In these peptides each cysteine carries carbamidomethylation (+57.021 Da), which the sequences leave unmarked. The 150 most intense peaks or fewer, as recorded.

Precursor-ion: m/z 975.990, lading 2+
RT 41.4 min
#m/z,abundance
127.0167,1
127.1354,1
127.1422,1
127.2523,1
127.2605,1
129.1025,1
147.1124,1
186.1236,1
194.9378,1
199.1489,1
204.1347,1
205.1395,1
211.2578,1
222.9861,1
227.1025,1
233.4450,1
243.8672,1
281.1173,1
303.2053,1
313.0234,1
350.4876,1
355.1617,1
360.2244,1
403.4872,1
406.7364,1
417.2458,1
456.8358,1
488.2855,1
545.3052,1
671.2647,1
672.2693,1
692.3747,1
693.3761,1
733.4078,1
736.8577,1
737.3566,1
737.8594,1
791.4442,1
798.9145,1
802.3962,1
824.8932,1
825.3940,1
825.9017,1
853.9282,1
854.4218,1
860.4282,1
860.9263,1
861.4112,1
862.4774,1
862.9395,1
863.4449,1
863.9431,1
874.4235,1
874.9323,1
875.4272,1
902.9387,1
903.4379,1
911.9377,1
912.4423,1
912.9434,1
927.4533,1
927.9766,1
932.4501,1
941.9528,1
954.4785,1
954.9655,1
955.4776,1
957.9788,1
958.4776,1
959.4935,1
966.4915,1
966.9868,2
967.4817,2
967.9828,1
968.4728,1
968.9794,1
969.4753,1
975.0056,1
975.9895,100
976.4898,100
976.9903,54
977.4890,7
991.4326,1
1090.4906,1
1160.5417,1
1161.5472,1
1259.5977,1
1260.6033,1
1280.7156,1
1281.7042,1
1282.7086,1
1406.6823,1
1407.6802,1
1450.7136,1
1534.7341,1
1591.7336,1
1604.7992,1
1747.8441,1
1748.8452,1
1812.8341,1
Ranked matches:
#1 PEQSNDYRVAVFGAGGVGK (confidence 0.99)
Modifications: none
Monoisotopic mass: 1949.9595 Da
Cleavages seen: 14 of 18
Source protein: GTP-binding protein Di-Ras2 (DIRAS2, Q96HU8)
Residues: 2-20
Neutral mass: 1949.965 Da
Order not fixed by the main ion series: S4-D6, Y7-V9
Peak assignments: 129.1025: y1-H2O, 147.1124: y1, 186.1236: y2-H2O, 204.1347: y2, 205.1395: y2 M+1, 227.1025: b2, 303.2053: y3, 355.1617: b3, 360.2244: y4, 417.2458: y5, 488.2855: y6, 545.3052: y7, 671.2647: b6, 672.2693: b6 M+1, 692.3747: y8, 693.3761: y8 M+1, 791.4442: y9, 798.9145: y16++, 824.8932: b16++, 825.3940: b16++ M+1, 825.9017: b16++ M+2, 853.9282: y17-H2O++, 854.4218: y17-NH3++, 862.4774: y10, 862.9395: y17++, 863.4449: y17++ M+1, 863.9431: y17++ M+2, 874.4235: b17++, 874.9323: b17++ M+1, 875.4272: b17++ M+2, 902.9387: b18++, 903.4379: b18++ M+1, 927.4533: y18++, 966.9868: precursor-H2O++, 967.4817: precursor-H2O++ M+1, 967.9828: precursor-H2O++ M+2, 975.9895: precursor++, 976.4898: precursor++ M+1, 976.9903: precursor++ M+2, 977.4890: precursor++ M+3, 1160.5417: b10, 1161.5472: b10 M+1, 1259.5977: b11, 1260.6033: b11 M+1, 1280.7156: y13, 1406.6823: b12, 1407.6802: b12 M+1, 1534.7341: b14, 1591.7336: b15, 1747.8441: b17, 1748.8452: b17 M+1

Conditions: Sampled organism(s): Homo sapiens. Protein cleavage by trypsin. Fragmented using HCD.